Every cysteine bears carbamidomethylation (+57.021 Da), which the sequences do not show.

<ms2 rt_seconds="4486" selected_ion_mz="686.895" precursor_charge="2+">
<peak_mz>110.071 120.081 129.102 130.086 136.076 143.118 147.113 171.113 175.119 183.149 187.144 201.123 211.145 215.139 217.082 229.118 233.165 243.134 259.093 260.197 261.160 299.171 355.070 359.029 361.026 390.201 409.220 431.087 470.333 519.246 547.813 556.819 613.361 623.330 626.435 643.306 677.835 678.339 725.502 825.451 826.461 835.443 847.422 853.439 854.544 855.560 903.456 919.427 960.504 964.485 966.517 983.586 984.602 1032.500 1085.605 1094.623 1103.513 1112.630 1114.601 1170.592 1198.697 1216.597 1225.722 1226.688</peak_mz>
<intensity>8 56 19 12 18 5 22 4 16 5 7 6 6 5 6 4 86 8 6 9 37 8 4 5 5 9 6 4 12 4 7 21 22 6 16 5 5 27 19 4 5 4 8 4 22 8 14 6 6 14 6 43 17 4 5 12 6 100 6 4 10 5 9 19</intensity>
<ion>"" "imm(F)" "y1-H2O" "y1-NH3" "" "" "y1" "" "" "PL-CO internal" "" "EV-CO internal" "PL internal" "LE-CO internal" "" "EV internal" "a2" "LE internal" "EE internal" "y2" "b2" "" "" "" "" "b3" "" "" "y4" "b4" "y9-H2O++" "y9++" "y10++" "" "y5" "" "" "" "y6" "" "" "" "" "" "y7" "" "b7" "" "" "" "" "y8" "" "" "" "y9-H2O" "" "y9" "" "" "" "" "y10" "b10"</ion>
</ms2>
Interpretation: FLEEEVRPLLK [99%]
Elemental formula: C64H105N15O18; Calculated mass: 1371.7762 Da; Explained intensity: 70%; Source protein: Adenylosuccinate lyase (Adsl, P54822); Protein positions: 460-470; Organism: Mus musculus; Observed mass: 1371.775 Da; Order not shown by the fragments: P8-L9

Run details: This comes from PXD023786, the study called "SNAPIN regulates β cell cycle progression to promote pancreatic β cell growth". Origin (species): Mus musculus. Recorded for this sample: strain: Min6; material: pancreatic beta cell line cells; treatment: anti-Flag pull-down; extract: Flag immunoprecipitation eluate. Cleavage enzyme: trypsin. Spectra from Orbitrap Fusion Lumos, fragmentation method HCD.